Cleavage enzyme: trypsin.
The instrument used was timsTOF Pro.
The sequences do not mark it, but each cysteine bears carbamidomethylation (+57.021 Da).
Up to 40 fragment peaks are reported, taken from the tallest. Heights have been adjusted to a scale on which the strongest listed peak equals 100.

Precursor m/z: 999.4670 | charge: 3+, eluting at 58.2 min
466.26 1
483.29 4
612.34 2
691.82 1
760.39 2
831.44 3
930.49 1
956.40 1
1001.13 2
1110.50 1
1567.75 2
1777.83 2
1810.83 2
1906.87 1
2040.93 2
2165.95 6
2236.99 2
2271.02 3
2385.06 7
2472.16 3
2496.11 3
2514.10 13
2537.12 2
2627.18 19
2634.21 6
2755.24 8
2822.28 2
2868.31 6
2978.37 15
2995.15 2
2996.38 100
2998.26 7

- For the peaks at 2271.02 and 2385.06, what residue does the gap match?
  They sit 114.04 apart, and that matches asparagine (N) (residue mass 114.04).

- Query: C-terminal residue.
  R = arginine.

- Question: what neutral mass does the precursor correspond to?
  M = (m/z − 1.00728) × 3 = 2995.379 Da.

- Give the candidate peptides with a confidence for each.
  GALQIENTEETDQGKYECVASNVEGVR
Probability correct: 99%

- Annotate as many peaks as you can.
  760.39 is y7, 831.44 is y8, 930.49 is y9, 691.82 is y12(2+), 1567.75 is y14, 1810.83 is y16, 2040.93 is y18, 2271.02 is y20, 2385.06 is y21, 2514.10 is y22, 2627.18 is y23, 2755.24 is y24, 2868.31 is y25, 483.29 is b5, 612.34 is b6, 1777.83 is b16, 1906.87 is b17, 2165.95 is b19, 2236.99 is b20, 2537.12 is b23, 2822.28 is b26, 2496.11 is y22-H2O, 466.26 is b5-NH3, 1110.50 is b20-NH3(2+), 2996.38 is precursor